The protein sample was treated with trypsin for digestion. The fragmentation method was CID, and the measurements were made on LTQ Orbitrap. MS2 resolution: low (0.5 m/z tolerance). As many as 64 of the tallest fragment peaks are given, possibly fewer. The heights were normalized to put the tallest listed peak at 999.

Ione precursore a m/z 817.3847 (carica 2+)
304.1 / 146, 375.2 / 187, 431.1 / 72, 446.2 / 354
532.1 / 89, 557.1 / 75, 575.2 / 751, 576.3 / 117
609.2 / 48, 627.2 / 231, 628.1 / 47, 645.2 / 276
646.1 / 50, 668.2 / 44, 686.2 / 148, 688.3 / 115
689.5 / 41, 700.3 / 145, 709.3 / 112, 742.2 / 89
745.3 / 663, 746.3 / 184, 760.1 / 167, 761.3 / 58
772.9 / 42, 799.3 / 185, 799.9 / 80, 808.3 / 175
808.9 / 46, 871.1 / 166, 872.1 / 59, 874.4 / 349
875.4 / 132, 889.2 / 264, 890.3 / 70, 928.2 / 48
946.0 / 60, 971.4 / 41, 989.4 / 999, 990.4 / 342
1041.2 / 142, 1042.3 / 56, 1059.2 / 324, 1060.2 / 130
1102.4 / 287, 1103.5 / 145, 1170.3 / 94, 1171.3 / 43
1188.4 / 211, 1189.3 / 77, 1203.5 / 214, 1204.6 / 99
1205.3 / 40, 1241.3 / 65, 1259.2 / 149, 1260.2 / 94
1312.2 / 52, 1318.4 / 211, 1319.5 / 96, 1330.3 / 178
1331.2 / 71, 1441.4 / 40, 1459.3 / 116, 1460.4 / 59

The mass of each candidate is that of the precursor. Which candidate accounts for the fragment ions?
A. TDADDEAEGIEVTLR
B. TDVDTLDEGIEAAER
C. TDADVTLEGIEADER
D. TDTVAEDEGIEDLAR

B fits best.

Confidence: 99%
Peaks accounted for: 304.1 is y2, 375.2 is y3, 446.2 is y4, 575.2 is y5, 688.3 is y6, 745.3 is y7, 874.4 is y8, 989.4 is y9, 1102.4 is y10, 1203.5 is y11, 1318.4 is y12, 709.3 is y13^2+, 431.1 is b4, 532.1 is b5, 645.2 is b6, 760.1 is b7, 889.2 is b8, 1059.2 is b10, 1188.4 is b11, 1259.2 is b12, 1330.3 is b13, 1459.3 is b14, 557.1 is y5-H2O, 971.4 is y9-H2O, 700.3 is y13-H2O^2+, 627.2 is b6-H2O, 742.2 is b7-H2O, 871.1 is b8-H2O, 928.2 is b9-H2O, 1041.2 is b10-H2O, 1170.3 is b11-H2O, 1241.3 is b12-H2O, 1441.4 is b14-H2O, 808.3 is prec-H2O^2+, 576.3 is y5 isotope, 628.1 is b6-H2O isotope, 646.1 is b6 isotope, 689.5 is y6 isotope, 746.3 is y7 isotope, 761.3 is b7 isotope, 872.1 is b8-H2O isotope, 875.4 is y8 isotope, 890.3 is b8 isotope, 990.4 is y9 isotope, 1042.3 is b10-H2O isotope, 1060.2 is b10 isotope, 1103.5 is y10 isotope, 1171.3 is b11-H2O isotope, 1189.3 is b11 isotope, 1204.6 is y11 isotope, 1260.2 is b12 isotope, 1319.5 is y12 isotope, 1331.2 is b13 isotope, 1460.4 is b14 isotope